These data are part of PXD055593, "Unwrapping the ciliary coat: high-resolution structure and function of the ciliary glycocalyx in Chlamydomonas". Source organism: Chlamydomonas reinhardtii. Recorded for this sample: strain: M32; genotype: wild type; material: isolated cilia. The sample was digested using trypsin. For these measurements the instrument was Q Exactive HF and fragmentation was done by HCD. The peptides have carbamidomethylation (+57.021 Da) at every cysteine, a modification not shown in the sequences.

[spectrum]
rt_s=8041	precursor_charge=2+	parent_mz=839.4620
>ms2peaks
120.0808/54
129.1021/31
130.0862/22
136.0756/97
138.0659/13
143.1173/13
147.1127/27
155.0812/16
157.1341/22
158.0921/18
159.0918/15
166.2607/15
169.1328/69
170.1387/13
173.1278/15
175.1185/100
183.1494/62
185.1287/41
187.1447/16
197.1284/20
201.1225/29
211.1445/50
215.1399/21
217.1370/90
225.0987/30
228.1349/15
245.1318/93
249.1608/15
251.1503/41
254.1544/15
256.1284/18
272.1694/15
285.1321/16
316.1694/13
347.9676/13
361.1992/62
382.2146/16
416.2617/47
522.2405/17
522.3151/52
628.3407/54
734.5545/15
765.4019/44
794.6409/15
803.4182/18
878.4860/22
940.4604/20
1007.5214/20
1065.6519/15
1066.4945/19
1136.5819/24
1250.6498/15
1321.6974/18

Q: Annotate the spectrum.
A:
y1	175.12
b2	245.13
a2	217.14
y5	628.34
y3	416.26
y6	765.40
y9	1136.58
y7	878.49
y8	1007.52
y1-NH3	158.09
internal MIA	316.17

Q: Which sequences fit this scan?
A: LMIALEEIHPDQLR 0.98